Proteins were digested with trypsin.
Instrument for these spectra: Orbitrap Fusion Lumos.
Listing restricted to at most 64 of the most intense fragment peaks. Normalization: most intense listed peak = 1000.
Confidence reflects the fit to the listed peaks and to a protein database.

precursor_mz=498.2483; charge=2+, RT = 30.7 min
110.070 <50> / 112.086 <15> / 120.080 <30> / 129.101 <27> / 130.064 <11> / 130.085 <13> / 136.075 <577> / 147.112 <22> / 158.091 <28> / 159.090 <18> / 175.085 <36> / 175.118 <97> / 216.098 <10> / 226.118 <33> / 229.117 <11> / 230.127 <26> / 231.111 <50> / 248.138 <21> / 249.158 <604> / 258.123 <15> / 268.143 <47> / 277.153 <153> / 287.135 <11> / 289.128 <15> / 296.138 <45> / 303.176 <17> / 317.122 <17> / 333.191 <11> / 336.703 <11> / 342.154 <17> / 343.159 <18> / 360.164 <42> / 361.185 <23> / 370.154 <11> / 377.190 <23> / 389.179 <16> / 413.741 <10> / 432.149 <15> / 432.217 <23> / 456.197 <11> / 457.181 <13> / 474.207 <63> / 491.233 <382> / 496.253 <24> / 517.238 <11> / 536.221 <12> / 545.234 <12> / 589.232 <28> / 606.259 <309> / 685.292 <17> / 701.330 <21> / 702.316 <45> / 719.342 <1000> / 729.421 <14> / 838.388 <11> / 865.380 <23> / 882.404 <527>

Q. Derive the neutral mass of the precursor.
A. Multiplying (m/z − 1.00728) by 2 gives a neutral mass of 994.482 Da.

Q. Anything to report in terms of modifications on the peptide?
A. Yes, namely oxidation on W6.

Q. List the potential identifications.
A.
1. IYLDNW[+15.9949]R (90%)

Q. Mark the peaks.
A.
m/z 112.086: imm R-NH3
m/z 136.075: imm Y
m/z 158.091: y1-NH3
m/z 159.090: imm W
m/z 175.118: y1
m/z 229.117: int(LD)
m/z 249.158: a2
m/z 277.153: b2
m/z 289.128: int(NW[+15.9949]-CO)
m/z 317.122: int(NW[+15.9949])
m/z 343.159: int(LDN)
m/z 360.164: y2-NH3
m/z 377.190: y2
m/z 432.149: int(DNW[+15.9949])
m/z 474.207: y3-NH3
m/z 491.233: y3
m/z 545.234: int(LDNW[+15.9949])
m/z 589.232: y4-NH3
m/z 606.259: y4
m/z 701.330: y5-H2O
m/z 702.316: y5-NH3
m/z 719.342: y5
m/z 865.380: y6-NH3
m/z 882.404: y6

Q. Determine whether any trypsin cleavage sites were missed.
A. No, none.

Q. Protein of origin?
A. Glucose-6-phosphate 1-dehydrogenase (zwf, A5FAH4), residues 330 to 336.

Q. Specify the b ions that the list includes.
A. b2.